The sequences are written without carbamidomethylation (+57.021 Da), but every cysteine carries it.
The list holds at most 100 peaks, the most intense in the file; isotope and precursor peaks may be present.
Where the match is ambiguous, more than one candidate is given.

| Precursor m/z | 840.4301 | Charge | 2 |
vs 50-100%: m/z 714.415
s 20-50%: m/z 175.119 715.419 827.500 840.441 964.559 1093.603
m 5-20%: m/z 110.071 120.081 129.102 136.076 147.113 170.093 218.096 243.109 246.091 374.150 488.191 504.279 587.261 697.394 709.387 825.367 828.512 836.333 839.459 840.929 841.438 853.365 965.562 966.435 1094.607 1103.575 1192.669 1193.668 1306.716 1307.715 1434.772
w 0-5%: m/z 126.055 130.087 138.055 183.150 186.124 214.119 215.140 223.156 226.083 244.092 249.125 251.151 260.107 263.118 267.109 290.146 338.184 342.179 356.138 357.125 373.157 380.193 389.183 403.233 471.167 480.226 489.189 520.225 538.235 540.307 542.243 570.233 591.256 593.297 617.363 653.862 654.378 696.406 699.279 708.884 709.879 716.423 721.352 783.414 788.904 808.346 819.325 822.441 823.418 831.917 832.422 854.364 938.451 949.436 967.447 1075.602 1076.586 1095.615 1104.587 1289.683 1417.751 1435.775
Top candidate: NMQNVEHIPLTLDR (99%)
PTMs: none | Calculated monoisotopic mass: 1678.8461 Da | Matched intensity: 71% | Bond coverage: 13 of 13 | Taxon: Oryctolagus cuniculus | Precursor neutral mass: 1678.846 Da
Peak identities:
y6	714.415
y9	1093.603
y8	964.559
y1	175.119
y6 M+1	715.419
y7	827.500
y9 M+1	1094.607
b7	853.365
y11	1306.716
b3	374.150
y8 M+1	965.562
a2	218.096
immonium H	110.071
y10	1192.669
b4	488.191
y11 M+1	1307.715
b2	246.091
b5	587.261
internal QN	243.109
y10 M+1	1193.668
y6-NH3	697.394
a7	825.367
y4	504.279
b7-NH3	836.333
y12	1434.772
b7 M+1	854.364
internal EH	267.109
b5-NH3	570.233
precursor-NH3 2+ M+1	832.422
precursor-NH3 2+	831.917
internal PLTLD	540.307
y3	403.233
y12-NH3	1417.751
y12 M+1	1435.775
internal HI-CO	223.156
b4-NH3	471.167
y13 2+	783.414
y6-H2O	696.406
internal QNV	342.179
y12-H2O 2+	708.884
b6-NH3	699.279
y11 2+	653.862
internal HI	251.151
y9-NH3	1076.586
internal EHI	380.193
b3-H2O	356.138
internal MQ	260.107
b3-NH3	357.125
y2	290.146
y11-NH3	1289.683
y5	617.363
y9 M+2	1095.615
y6 M+2	716.423
internal NV-CO	186.124
internal NV	214.119
internal LT	215.140

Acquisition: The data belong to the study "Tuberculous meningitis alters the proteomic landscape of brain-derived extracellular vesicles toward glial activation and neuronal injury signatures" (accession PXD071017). The sample originates from Oryctolagus cuniculus. Experimental condition: material: brain-derived extracellular vesicles. Digestion enzyme: trypsin. Instrument used: Orbitrap Exploris 240.